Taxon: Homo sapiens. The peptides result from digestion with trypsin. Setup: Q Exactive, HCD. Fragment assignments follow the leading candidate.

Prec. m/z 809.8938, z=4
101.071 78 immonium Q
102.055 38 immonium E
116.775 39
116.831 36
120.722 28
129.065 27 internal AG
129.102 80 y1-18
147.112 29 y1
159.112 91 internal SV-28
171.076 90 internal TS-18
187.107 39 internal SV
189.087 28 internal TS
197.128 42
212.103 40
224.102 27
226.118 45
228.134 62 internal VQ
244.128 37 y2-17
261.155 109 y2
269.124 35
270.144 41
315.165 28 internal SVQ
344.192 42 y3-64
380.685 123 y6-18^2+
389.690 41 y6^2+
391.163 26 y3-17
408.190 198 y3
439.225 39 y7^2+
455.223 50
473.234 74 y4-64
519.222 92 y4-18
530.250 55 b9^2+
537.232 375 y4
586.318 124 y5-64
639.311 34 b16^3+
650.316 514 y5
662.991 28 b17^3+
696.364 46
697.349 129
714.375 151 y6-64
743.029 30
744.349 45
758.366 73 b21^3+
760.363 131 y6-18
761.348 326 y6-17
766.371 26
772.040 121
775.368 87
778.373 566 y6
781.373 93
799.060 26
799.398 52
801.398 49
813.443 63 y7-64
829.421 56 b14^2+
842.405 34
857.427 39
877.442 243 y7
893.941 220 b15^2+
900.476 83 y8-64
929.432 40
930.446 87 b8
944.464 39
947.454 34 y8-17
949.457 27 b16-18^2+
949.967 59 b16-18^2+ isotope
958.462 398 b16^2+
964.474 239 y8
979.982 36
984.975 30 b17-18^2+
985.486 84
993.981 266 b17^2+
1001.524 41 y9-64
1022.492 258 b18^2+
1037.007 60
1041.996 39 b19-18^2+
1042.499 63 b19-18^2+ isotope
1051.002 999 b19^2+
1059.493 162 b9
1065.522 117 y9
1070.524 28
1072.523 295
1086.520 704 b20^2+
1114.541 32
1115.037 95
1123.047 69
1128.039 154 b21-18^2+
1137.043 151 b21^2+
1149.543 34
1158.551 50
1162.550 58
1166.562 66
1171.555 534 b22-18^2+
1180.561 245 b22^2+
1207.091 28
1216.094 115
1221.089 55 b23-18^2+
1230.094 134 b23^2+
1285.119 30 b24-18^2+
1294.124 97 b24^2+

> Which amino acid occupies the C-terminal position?
K = lysine.

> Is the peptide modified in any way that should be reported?
Yes, list oxidation on M27.

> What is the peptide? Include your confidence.
SDLSRELEEISERLEEAGGATSVQIEM(ox)NK [high, 99%]

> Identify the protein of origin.
Myosin-6 (MYH6, P13533), residues 1139 to 1167 (other genes whose proteins hold it: 1).

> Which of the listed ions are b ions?
b8, b9, b14, b15, b16, b17, b18, b19, b20, b21, b22, b23 and b24.

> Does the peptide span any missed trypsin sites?
Cleavage did not occur after R5 and R13; the total is 2.